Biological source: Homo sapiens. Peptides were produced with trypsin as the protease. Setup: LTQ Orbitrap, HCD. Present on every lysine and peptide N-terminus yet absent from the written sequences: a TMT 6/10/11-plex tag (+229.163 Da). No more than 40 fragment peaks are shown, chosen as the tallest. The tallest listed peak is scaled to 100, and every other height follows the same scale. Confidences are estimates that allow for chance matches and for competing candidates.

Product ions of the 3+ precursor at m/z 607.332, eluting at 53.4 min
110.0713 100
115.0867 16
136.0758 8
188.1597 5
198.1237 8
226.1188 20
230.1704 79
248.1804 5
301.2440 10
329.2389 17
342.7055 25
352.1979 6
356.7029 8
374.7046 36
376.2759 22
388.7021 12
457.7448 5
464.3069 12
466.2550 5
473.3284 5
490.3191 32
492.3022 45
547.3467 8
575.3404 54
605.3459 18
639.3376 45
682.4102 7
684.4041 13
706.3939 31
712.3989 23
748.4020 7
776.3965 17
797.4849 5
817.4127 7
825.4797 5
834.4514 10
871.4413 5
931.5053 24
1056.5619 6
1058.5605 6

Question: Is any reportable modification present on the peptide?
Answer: Yes, report oxidation on M3.

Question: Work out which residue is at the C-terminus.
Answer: Residue: lysine (K).

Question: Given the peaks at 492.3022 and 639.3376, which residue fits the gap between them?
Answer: Taking the difference yields 147.0354, in agreement with methionine (M) with oxidation, residue mass 147.0354.

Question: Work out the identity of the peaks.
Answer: y1 376.2759; y2 490.3191; y3 605.3459; y4 706.3939; y5 834.4514; y6 931.5053; y6(2+) 466.2550; b1 329.2389; b2 492.3022; b3 639.3376; b4 776.3965; b4(2+) 388.7021; y6-NH3(2+) 457.7448; b3-CH4SO 575.3404; b4-CH4SO 712.3989; b5-CH4SO 825.4797; a1 301.2440; a2 464.3069; a4 748.4020; int PQ-CO 198.1237; int PQ 226.1188; imm. H 110.0713; imm. Y 136.0758; whole tag 230.1704

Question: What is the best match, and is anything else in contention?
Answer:
#1 VYM[+15.9949]HLPQTDNK, very strong, 99%

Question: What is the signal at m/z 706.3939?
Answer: Peak m/z 706.3939 -> y4: the last 4 residues (TDNK), charge 1+.